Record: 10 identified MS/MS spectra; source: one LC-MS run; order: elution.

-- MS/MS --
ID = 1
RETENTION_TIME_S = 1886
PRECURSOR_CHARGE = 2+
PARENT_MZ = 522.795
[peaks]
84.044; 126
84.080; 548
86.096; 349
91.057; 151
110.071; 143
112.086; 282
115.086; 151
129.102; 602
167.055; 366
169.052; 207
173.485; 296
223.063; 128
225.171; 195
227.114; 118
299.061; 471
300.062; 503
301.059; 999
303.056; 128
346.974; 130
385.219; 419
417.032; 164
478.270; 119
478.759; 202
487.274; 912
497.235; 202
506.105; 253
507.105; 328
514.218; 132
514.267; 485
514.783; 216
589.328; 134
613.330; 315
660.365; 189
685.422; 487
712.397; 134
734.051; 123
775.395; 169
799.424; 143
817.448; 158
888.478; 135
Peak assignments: y6 660.365, y7 +D 775.395, y8 +I 888.478, b3 +RID 385.219, b4 +E 514.267, b5 +V 613.330, b6 +V 712.397, b7 +S 799.424, b8^2 +R 478.270, b4-NH3 497.235, Imm-E-H2O 84.044, Imm-L/I 86.096, Imm-R-NH3 112.086
Sequence: RIDEVVSRA
Estimated confidence: almost certain
Mods: none | Molecular formula: C43H77N15O15 | Explained intensity: 27% | From protein: RNA demethylase ALKBH5 (ALKBH5, Q6P6C2) | Residues: 106-114 | Protein's organism: Homo sapiens | Precursor neutral mass: 1043.575 Da | Residues the ladder does not order: none

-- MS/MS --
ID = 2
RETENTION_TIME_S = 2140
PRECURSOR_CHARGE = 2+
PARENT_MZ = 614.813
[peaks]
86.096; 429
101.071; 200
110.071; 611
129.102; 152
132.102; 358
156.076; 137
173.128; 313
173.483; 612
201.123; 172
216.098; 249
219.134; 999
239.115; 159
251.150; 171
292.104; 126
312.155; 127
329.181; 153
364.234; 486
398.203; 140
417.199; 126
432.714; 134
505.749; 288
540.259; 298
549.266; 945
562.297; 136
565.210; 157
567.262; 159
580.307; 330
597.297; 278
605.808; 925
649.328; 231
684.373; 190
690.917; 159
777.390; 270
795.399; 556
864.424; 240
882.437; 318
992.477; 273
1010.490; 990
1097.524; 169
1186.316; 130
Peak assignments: y1 +L 132.102, y2 +S 219.134, b3 +ILH 364.234, b5 +TD 580.307, b7 +SQ 795.399, b7^2 398.203, b8 +S 882.437, b9 +Q 1010.490, b9^2 505.749, b10 +S 1097.524, b10^2 549.266, y2-H2O 201.123, y3-H2O 329.181, y4-NH3 417.199, b5-H2O 562.297, b6-H2O 649.328, b7-H2O 777.390, b8-H2O 864.424, b8-H2O^2 432.714, b9-H2O 992.477, b10-H2O^2 540.259, precursor-H2O^2 605.808, SQ internal 216.098, HT internal 239.115, LH internal 251.150, Imm-L/I 86.096, Imm-Q 101.071, Imm-H 110.071
Sequence: ILHTDSQSQSL
Estimated confidence: almost certain
Mods: none | Molecular formula: C51H85N15O20 | Explained intensity: 80% | From protein: Tyrosine-protein phosphatase non-receptor type 14 (PTPN14, Q15678) | Residues: 456-466 | Protein's organism: Homo sapiens | Precursor neutral mass: 1227.611 Da | Residues the ladder does not order: I1-H3, T4-D5, S6-Q7

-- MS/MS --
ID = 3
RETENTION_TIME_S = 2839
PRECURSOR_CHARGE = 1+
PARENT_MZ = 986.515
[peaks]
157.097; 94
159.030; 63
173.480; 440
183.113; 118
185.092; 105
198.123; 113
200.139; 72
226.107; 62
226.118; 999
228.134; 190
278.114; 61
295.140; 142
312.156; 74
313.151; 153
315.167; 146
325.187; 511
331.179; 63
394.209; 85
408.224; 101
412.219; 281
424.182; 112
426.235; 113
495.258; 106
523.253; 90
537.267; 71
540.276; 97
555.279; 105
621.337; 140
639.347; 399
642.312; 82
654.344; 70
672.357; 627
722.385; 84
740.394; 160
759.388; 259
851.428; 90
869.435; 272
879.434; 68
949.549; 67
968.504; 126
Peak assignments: y6 672.357, y7 +S 759.388, b2 +VQ 228.134, b3 +S 315.167, b4 +P 412.219, b5 +Q 540.276, b6 +V 639.347, b7 +T 740.394, b8 +E 869.435, y6-H2O 654.344, b4-H2O 394.209, b5-NH3 523.253, b6-H2O 621.337, b7-H2O 722.385, b8-H2O 851.428, a2 200.139, precursor-H2O 968.504, SP-CO internal 157.097, SP internal 185.092, PQ-CO internal 198.123, PQ internal 226.118, QSP-H2O internal 295.140, QSP internal 313.151, PQV internal 325.187, PQVT internal 426.235, PQVTE internal 555.279
Sequence: VQSPQVTEV
Estimated confidence: almost certain
Mods: none | Molecular formula: C42H71N11O16 | Explained intensity: 79% | From protein: MAP7 domain-containing protein 1 (MAP7D1, Q3KQU3) | Residues: 832-840 | Protein's organism: Homo sapiens | Precursor neutral mass: 985.508 Da | Residues the ladder does not order: V1-Q2

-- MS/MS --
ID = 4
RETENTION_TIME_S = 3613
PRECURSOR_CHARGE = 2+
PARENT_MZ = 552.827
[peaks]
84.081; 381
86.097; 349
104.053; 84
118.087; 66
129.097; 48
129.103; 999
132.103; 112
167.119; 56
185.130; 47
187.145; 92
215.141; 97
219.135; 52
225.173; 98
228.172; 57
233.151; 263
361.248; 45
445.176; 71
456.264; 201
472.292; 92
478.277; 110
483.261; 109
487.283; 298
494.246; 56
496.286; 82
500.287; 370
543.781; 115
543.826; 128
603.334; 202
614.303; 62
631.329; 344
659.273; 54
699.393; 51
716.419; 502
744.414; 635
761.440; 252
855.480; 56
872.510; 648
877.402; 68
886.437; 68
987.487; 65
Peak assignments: y1 +I 132.103, y2 +T 233.151, y3 +K 361.248, b4 500.287, b5 +M 631.329, b6 +L 744.414, b7 +K 872.510, b8^2 +T 487.283, y2-H2O 215.141, b4-NH3 483.261, b5-NH3 614.303, b7-NH3 855.480, b8-H2O^2 478.277, a4 472.292, a5 603.334, a6 716.419, precursor-H2O^2 543.826, Imm-K-NH3 84.081, Imm-L/I 86.097, Imm-M 104.053
Sequence: RLTEMLKTI
Estimated confidence: almost certain
Mods: none | Molecular formula: C48H89N13O14S | Explained intensity: 65% | From protein: Midasin (MDN1, Q9NU22) | Residues: 4386-4394 | Protein's organism: Homo sapiens | Precursor neutral mass: 1103.639 Da | Residues the ladder does not order: R1-E4

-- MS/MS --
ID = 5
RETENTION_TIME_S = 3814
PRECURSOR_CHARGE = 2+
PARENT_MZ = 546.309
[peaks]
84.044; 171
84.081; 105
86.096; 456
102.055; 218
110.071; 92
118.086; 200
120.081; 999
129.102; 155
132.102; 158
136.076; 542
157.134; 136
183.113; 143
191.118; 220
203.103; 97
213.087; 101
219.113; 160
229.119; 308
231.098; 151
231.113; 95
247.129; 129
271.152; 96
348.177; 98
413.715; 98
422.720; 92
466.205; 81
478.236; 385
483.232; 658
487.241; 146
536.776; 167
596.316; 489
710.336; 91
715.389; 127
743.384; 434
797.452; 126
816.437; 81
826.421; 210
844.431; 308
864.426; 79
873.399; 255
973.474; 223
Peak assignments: y1 +L 132.102, b7 797.452, a2 157.134, Imm-E-H2O 84.044, Imm-K-NH3 84.081, Imm-L/I 86.096, Imm-E 102.055, Imm-Y 136.076
Sequence: ALQKIENYL
Estimated confidence: highly likely
Mods: none | Molecular formula: C50H82N12O15 | Explained intensity: 22% | From protein: F-actin-uncapping protein LRRC16A (CARMIL1, Q5VZK9) | Residues: 653-661 | Protein's organism: Homo sapiens | Precursor neutral mass: 1090.603 Da | Residues the ladder does not order: A1-N7

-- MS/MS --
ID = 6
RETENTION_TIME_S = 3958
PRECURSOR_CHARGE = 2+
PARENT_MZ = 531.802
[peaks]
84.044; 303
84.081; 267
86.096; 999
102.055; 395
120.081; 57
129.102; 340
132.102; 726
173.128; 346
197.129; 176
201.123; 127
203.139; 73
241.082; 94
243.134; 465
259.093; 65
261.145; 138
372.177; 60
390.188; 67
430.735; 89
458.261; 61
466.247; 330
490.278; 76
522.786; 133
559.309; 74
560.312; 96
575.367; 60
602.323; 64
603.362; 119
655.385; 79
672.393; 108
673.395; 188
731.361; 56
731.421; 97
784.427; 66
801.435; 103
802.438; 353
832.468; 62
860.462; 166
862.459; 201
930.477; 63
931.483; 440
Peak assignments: y1 +L 132.102, y2 +A 203.139, b4 490.278, b5 +L 603.362, b6 +Q 731.421, b7 +E 860.462, b7^2 430.735, a5 575.367, a7 832.468, Imm-E-H2O 84.044, Imm-L/I 86.096, Imm-E 102.055
Sequence: RLYGLQEAL
Estimated confidence: almost certain
Mods: none | Molecular formula: C48H79N13O14 | Explained intensity: 41% | From protein: Transcription factor 20 (TCF20, Q9UGU0) | Residues: 1871-1879 | Protein's organism: Homo sapiens | Precursor neutral mass: 1061.589 Da | Residues the ladder does not order: R1-G4
Probably co-isolated: SLKETIEEL, charge 2, m/z 531.29; its peaks: b2 201.123, y2 261.145, y3 390.188, b4 458.261, b5 559.309, b6 672.393, b7 801.435, b8 930.477

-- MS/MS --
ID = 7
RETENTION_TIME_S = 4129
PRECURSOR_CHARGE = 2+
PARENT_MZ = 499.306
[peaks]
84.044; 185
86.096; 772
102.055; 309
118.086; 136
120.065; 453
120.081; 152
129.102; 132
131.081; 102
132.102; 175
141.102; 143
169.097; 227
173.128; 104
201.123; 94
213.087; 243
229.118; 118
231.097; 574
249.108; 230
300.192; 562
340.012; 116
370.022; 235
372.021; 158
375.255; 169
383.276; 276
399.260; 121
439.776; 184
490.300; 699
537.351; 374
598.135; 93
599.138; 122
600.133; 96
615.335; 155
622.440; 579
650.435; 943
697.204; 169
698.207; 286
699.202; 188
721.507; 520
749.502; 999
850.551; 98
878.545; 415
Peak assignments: y1 +T 120.065, y2 +E 249.108, y6 615.335, b3 +RLL 383.276, b5 +PG 537.351, b6 +L 650.435, b7 +V 749.502, b7^2 375.255, b8 +E 878.545, b8^2 439.776, y1-H2O 102.055, y2-H2O 231.097, a6 622.440, a7 721.507, a8 850.551, precursor-H2O^2 490.300, VE-CO internal 201.123, VE internal 229.118, Imm-E-H2O 84.044, Imm-L/I 86.096
Sequence: RLLPGLVET
Estimated confidence: almost certain
Mods: none | Molecular formula: C45H80N12O13 | Explained intensity: 70% | From protein: Negative elongation factor B (NELFB, Q8WX92) | Residues: 443-451 | Protein's organism: Homo sapiens | Precursor neutral mass: 996.597 Da | Residues the ladder does not order: R1-L3, P4-G5

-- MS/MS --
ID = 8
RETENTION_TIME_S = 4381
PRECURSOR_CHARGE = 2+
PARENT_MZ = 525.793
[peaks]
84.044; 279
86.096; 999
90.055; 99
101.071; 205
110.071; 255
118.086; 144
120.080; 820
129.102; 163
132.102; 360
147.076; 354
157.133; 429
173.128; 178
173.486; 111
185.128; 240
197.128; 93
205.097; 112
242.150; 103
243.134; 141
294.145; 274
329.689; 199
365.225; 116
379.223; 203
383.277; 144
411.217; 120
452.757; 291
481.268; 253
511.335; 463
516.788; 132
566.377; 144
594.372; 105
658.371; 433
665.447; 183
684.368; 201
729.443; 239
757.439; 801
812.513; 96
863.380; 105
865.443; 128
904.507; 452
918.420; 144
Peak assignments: y1 +A 90.055, y2 +G 147.076, y3 +F 294.145, b3 +RLL 383.277, b4 +Q 511.335, b5 +M[+15.9949] 658.371, b5^2 329.689, b6 +V 757.439, b6^2 379.223, b7 +F 904.507, b7^2 452.757, b8^2 +G 481.268, b5-CH4SO 594.372, a6 729.443, precursor-H2O^2 516.788, FG internal 205.097, LQ internal 242.150, Imm-Q-NH3 84.044, Imm-L/I 86.096, Imm-Q 101.071, Imm-F 120.080
Sequence: RLLQM[+15.9949]VFGA
Estimated confidence: almost certain
Mods: oxidation on M5 | Molecular formula: C47H79N13O12S | Explained intensity: 68% | From protein: Protein fuzzy homolog (FUZ, Q9BT04) | Residues: 97-105 | Protein's organism: Homo sapiens | Precursor neutral mass: 1049.571 Da | Residues the ladder does not order: R1-L3

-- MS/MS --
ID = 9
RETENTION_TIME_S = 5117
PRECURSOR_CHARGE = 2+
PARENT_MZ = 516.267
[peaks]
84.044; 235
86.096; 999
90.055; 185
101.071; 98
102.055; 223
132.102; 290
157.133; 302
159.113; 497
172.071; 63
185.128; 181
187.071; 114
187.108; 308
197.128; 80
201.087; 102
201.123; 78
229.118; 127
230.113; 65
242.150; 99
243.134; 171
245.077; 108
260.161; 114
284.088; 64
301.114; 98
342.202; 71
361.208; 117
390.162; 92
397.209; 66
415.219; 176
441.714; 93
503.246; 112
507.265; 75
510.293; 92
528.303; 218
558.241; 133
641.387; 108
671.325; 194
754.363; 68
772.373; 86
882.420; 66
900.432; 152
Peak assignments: y1 +L 132.102, y2 +Q 260.161, y3 +T 361.208, b2 +AL 185.128, b5 +EDE 558.241, b6 +L 671.325, b7 +T 772.373, b8 +Q 900.432, y2-H2O 242.150, y2-NH3 243.134, b7-H2O 754.363, b8-H2O 882.420, a2 157.133, precursor-H2O^2 507.265, TQ internal 230.113, ED internal 245.077, Imm-E-H2O 84.044, Imm-L/I 86.096, Imm-Q 101.071, Imm-E 102.055
Sequence: ALEDELTQL
Estimated confidence: highly likely
Other candidates: TEIAIEDQI (less likely)
Mods: none | Molecular formula: C44H74N10O18 | Explained intensity: 58% | From protein: COP9 signalosome complex subunit 1 (GPS1, Q13098) | Residues: 399-407 | Protein's organism: Homo sapiens | Precursor neutral mass: 1030.519 Da | Residues the ladder does not order: A1-L2, E3-E5
Probably co-isolated: SVIDIINGEA, charge 2, m/z 515.77; its peaks: y1 90.055, b2 187.108, y4 390.162, b4 415.219, y5 503.246, b5 528.303, b6 641.387

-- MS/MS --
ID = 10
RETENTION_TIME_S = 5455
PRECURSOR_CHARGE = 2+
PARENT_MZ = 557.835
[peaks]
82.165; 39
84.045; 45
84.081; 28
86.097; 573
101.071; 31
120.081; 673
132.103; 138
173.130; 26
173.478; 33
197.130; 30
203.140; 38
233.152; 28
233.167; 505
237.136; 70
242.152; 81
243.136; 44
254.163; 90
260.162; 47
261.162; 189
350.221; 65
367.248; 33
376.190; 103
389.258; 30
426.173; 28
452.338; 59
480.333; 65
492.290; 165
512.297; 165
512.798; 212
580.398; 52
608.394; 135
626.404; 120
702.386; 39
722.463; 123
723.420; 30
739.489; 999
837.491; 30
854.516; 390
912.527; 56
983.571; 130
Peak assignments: y1 +I 132.103, y2 +Q 260.162, y6 739.489, y7 +D 854.516, b2 +FI 261.162, b3 +D 376.190, b8 983.571, b8^2 492.290, y2-H2O 242.152, y2-NH3 243.136, y6-NH3 722.463, a2 233.167, PR internal 254.163, PRL internal 367.248, PRLL internal 480.333, PRLLQ internal 608.394, Imm-Q-NH3 84.045, Imm-L/I 86.097, Imm-Q 101.071, Imm-F 120.081
Sequence: FIDPRLLQI
Estimated confidence: almost certain
Mods: none | Molecular formula: C53H87N13O13 | Explained intensity: 79% | From protein: Mitogen-activated protein kinase kinase kinase kinase 4 (MAP4K4, O95819) | Residues: 859-867 | Protein's organism: Homo sapiens | Precursor neutral mass: 1113.655 Da | Residues the ladder does not order: F1-I2, P4-L7

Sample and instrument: Taxon: Homo sapiens. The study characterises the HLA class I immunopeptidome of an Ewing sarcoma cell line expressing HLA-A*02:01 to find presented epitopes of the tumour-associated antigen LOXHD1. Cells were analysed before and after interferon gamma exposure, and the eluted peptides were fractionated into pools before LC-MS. Conditions of this sample: run type: fraction series; strain: SK-N-MC expressing HLA-A*02:01; material: cells; health: Ewing sarcoma; treatment: interferon gamma; dose: 100 IU/mL; time: 24 h; extract: HLA class I peptides (bb7.2 immunoprecipitation); fraction: 2. No protease step here; the peptides were measured undigested. Spectra were recorded on Orbitrap Fusion using HCD fragmentation.